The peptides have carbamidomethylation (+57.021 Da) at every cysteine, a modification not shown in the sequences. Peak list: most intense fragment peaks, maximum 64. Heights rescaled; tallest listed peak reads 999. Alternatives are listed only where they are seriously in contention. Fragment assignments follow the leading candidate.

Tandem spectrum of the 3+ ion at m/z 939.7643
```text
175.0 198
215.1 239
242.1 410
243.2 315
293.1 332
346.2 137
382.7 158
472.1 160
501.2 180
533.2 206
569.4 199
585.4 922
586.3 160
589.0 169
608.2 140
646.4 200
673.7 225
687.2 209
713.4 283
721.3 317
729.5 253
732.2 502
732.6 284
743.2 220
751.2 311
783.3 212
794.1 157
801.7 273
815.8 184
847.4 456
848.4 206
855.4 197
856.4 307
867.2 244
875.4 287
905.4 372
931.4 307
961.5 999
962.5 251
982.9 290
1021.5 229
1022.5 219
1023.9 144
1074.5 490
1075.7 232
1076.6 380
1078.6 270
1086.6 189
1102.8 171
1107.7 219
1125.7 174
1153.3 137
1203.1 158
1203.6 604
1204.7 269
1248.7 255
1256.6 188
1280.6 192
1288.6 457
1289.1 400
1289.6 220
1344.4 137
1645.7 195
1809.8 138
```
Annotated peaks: 175.0 (y1 +R); 585.4 (y5); 293.1 (y5^2+); 732.2 (y6 +F); 847.4 (y7 +D); 961.5 (y8 +N); 1074.5 (y9 +I); 1203.6 (y10 +E); 1645.7 (y14); 905.4 (y15^2+ +Y); 1086.6 (y18^2+ +PEH); 1288.6 (y22^2+); 242.1 (b2 +IQ); 646.4 (b6); 743.2 (b7 +P); 687.2 (b12^2+); 751.2 (b13^2+ +E); 855.4 (b8-NH3); 586.3 (y5 isotope); 848.4 (y7 isotope); 962.5 (y8 isotope); 1204.7 (y10 isotope)
Candidate: IQADAM(ox)PEHYEAELEINDFPQNAR, confident, 99%
Molecular formula: C121H181N33O43S
Mass error: -0.0 ppm
Intensity explained: 46%
Cleavages seen: 14 of 23
Order not shown by the fragments: I1-Q2, A3-M6, E8-H9, E11-A12, P20-A23

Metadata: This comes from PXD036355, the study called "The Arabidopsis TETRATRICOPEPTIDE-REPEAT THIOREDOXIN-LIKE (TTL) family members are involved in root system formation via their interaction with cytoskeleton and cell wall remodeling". The sample derives from Arabidopsis thaliana. The sample: material: seedlings (2-week-old); extract: anti-GFP immunoprecipitate. The digesting enzyme was trypsin. The measurements were made on Orbitrap Fusion. The fragment scans are low resolution (about ±0.5 m/z).